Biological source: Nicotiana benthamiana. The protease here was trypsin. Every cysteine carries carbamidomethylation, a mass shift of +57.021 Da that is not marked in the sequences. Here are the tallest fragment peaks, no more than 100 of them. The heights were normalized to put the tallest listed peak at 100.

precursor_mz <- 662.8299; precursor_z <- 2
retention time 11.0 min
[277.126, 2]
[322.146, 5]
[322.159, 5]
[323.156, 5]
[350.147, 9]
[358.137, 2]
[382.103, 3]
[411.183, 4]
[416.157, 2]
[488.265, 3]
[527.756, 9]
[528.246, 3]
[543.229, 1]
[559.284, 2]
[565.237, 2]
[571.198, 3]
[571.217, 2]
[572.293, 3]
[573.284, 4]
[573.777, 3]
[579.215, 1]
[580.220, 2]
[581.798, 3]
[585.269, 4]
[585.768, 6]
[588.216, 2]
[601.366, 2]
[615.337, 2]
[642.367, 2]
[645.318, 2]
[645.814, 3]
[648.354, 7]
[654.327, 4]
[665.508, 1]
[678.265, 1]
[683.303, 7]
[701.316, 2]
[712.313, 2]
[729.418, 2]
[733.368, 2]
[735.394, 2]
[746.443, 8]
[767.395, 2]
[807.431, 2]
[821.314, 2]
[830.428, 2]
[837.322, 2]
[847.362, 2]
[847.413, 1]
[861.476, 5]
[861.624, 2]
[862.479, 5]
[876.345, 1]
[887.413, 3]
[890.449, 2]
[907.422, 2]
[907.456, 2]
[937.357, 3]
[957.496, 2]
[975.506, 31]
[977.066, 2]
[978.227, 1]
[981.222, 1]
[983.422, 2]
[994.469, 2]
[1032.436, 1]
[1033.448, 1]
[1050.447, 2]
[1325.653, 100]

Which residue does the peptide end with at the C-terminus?
K = lysine.

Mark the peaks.
975.506: y8 | 350.147: b2 | 746.443: y6 | 322.159: a2 | 862.479: y7 13C | 861.476: y7 | 654.327: precursor-NH3++ | 937.357: b7 | 572.293: y9-H2O++ | 488.265: y8++ | 416.157: internal-WND | 729.418: y6-NH3 | 957.496: y8-H2O | 1050.447: b8 | 601.366: y5-NH3 | 358.137: internal-NDQ | 579.215: b4 | 1033.448: b8-H2O 13C | 1032.436: b8-H2O

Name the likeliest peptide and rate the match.
YWNDQETLKK
Match confidence: 0.99
Runners-up: none close

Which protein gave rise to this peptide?
Ankyrin repeat domain-containing protein 2-like (LOC104245991, A0A1U7YDJ1, Nicotiana sylvestris), residues 186 to 195; number of other genes with the same peptide: 7.